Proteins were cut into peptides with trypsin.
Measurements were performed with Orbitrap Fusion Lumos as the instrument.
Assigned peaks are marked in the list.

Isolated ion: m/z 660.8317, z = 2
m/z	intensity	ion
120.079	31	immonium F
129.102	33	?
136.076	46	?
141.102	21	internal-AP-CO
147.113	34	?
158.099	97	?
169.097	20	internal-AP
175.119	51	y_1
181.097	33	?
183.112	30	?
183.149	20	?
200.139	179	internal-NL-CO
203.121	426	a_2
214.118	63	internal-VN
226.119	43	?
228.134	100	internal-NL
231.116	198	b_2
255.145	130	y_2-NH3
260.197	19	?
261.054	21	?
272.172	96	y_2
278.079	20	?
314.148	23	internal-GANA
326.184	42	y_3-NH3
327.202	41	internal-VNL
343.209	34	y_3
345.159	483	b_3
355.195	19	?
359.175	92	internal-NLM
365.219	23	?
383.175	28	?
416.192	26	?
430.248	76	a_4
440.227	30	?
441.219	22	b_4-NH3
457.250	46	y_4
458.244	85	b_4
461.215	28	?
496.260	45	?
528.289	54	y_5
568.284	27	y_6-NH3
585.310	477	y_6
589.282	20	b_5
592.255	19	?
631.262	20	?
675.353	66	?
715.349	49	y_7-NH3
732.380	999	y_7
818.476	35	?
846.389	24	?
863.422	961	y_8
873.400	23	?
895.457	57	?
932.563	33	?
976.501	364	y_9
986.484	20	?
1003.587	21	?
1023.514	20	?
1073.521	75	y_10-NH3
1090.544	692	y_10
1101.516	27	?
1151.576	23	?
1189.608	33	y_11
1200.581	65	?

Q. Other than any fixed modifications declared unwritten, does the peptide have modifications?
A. Modifications to report: none.

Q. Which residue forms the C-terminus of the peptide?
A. R = arginine.

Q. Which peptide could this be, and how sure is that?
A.
* MVNLMFGANAPR | high, 99%

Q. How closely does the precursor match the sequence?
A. We calculate m/z 660.8312, so the error is +0.8 ppm.

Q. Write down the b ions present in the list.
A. b2, b3, b4 and b5.

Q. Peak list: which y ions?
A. y1, y2, y3, y4, y5, y6, y7, y8, y9, y10 and y11.

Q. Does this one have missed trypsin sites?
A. Zero missed sites.